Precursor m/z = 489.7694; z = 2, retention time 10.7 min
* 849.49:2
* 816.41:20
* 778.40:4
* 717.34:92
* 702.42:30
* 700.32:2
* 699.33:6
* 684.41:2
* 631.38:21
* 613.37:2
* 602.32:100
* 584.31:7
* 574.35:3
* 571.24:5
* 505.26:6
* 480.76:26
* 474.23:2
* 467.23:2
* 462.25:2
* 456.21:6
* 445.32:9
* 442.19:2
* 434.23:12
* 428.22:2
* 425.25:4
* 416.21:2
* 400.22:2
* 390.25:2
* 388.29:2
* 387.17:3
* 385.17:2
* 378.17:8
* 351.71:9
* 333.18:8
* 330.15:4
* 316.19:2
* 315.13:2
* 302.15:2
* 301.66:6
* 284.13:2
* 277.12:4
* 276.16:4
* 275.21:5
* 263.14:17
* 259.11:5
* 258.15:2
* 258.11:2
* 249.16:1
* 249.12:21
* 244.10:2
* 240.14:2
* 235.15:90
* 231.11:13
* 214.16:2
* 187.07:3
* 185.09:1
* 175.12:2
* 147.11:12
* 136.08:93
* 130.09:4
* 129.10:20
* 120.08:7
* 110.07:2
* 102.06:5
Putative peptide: EFAGEGLKK
Estimated confidence: 0.99
Close rivals: none
Modifications: none | Chemical formula: C44H71N11O14 | Explained intensity: 28% | Backbone bonds with an ion: 7 of 8 | Cleavage: one end was not made by the enzyme
Peaks accounted for: 702.42 is y7, 480.76 is parent-H2O^2+, 631.38 is y6, 249.12 is a2, 129.10 is y1-H2O, 147.11 is y1, 351.71 is y7^2+, 445.32 is y4, 120.08 is immonium F, 102.06 is a1, 275.21 is y2, 259.11 is b2-H2O, 130.09 is y1-NH3, 330.15 is b3-H2O, 277.12 is b2, 425.25 is y8^2+, 387.17 is b4-H2O, 316.19 is y6^2+, 849.49 is y8, 315.13 is int. AGEG, 388.29 is y3, 244.10 is int. GEG, 258.11 is int. AGE, 684.41 is y7-H2O, 613.37 is y6-H2O

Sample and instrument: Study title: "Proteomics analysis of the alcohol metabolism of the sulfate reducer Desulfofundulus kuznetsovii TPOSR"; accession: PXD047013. Sample from Desulfofundulus sp. TPOSR. Protease: trypsin. Instrument and fragmentation method: Orbitrap Exploris 480, HCD.